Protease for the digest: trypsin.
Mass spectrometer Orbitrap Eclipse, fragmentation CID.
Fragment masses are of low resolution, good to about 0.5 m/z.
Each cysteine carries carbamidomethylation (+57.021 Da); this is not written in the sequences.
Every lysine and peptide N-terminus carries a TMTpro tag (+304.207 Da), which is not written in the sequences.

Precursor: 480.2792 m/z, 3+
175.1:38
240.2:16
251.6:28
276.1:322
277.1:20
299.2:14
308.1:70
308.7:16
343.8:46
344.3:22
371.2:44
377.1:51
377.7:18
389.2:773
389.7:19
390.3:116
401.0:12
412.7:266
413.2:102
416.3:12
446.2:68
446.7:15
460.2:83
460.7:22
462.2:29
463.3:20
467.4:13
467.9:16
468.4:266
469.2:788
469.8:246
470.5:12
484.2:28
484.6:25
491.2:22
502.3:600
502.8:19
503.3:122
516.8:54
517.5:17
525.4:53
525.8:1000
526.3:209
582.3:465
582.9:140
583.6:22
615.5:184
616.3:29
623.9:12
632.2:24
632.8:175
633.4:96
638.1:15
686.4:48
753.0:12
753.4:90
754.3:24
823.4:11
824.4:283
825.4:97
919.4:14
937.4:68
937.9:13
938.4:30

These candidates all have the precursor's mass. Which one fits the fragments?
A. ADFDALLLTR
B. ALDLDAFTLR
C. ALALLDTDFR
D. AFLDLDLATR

Candidate A, ADFDALLLTR.

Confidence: 99%
Fragment annotation: 175.1: y1, 276.1: y2, 389.2: y3, 502.3: y4, 251.6: y4^2, 615.5: y5, 308.1: y5^2, 686.4: y6, 343.8: y6^2, 491.2: b2, 753.4: b4, 824.4: b5, 412.7: b5^2, 937.4: b6, 469.2: b6^2, 525.8: b7^2, 582.3: b8^2, 632.8: b9^2, 371.2: y3-H2O, 460.2: b6-H2O^2, 516.8: b7-H2O^2, 616.3: y5+i, 754.3: b4+i, 825.4: b5+i